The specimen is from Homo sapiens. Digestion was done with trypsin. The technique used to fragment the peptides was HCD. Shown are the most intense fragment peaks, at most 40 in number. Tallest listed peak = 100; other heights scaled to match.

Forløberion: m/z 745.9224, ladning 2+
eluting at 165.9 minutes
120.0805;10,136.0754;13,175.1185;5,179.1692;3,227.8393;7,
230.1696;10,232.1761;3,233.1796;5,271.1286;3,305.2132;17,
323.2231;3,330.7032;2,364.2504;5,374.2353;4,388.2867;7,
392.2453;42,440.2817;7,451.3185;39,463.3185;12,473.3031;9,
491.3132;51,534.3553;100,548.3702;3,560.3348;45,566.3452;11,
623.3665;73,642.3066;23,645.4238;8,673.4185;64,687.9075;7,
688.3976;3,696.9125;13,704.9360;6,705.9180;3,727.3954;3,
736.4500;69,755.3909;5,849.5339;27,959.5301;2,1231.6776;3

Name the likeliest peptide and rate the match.
[TMTpro]-SVC[Trioxidation]LIGDK[TMTpro] (fairly confident)

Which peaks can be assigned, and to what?
y1 at 451.3185 | y2 at 566.3452 | y3 at 623.3665 | y4 at 736.4500 | y5 at 849.5339 | b1 at 392.2453 | b2 at 491.3132 | b3 at 642.3066 | b4 at 755.3909 | b2-H2O at 473.3031 | a1 at 364.2504 | a2 at 463.3185 | a4 at 727.3954 | cleaved tag at 305.2132

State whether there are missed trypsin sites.
No.

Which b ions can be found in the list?
b1, b2, b3 and b4.

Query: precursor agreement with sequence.
The calculated m/z comes out at 745.9226, for an error of -0.3 ppm.

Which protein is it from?
SWI/SNF-related matrix-associated actin-dependent regulator of chromatin subfamily A member 5 (SMARCA5, O60264), residues 257 to 264.